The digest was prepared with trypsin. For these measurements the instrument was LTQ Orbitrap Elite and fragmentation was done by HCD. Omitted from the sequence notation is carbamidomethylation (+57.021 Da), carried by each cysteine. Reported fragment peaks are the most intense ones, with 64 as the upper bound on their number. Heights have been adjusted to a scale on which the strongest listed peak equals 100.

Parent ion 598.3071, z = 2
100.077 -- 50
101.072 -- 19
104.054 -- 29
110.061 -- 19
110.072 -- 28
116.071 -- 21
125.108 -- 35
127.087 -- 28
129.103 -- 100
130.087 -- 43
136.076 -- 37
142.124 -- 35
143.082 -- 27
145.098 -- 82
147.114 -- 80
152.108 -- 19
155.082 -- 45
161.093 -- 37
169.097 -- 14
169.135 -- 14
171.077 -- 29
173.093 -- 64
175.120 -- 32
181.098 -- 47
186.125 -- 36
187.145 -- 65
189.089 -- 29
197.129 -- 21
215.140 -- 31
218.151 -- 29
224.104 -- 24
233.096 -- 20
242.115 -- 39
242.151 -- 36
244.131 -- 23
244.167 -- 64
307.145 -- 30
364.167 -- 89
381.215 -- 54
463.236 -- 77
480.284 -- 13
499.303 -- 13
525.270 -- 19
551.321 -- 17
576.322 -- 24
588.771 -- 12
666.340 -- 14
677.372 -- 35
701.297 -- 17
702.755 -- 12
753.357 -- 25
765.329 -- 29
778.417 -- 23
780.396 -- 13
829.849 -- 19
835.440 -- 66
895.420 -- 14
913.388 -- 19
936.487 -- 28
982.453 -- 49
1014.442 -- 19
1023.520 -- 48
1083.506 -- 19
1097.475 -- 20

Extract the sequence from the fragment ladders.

The precursor has m/z 598.3071 and charge 2+, which gives a neutral mass of 1194.600 Da.

Start at 19.018 (water plus a proton) and follow the y series from the C-terminus:
y1 147.114: +128.096 = K
y2 307.145: +160.031 = C(+57.02)
y3 364.167: +57.022 = G
y4 463.236: +99.069 = V
y5 576.322: +113.086 = L/I
y6 677.372: +101.050 = T
y7 778.417: +101.045 = T
y8 835.440: +57.023 = G
y9 936.487: +101.047 = T
y10 1023.520: +87.033 = S
From the last y ion up to MH+: 172.09 = a mass that would fit A + T

Reading, N- to C-terminus: <172.09>STGTTLVGCK (unresolved stretches are given as masses). Leu and Ile weigh the same, so both are written L.

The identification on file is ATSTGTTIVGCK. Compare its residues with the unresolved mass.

The gap of 172.09 is AT, calculated 172.085.
Calculated mass 1194.591 Da; observed 1194.600 Da.

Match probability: 99%
Labelled peaks: 147.114 [y1] | 307.145 [y2] | 364.167 [y3] | 463.236 [y4] | 576.322 [y5] | 677.372 [y6] | 778.417 [y7] | 835.440 [y8] | 936.487 [y9] | 1023.520 [y10] | 173.093 [b2] | 129.103 [y1-H2O] | 130.087 [y1-NH3] | 155.082 [b2-H2O] | 242.115 [b3-H2O] | 145.098 [a2]
Probable second peptide in the scan: LTSDNDAVYAK (2+, m/z 598.80): 215.140 [b2] | 218.151 [y2] | 381.215 [y3] | 480.284 [y4] | 551.321 [y5] | 780.396 [y7] | 895.420 [y8] | 982.453 [y9] | 1083.506 [y10]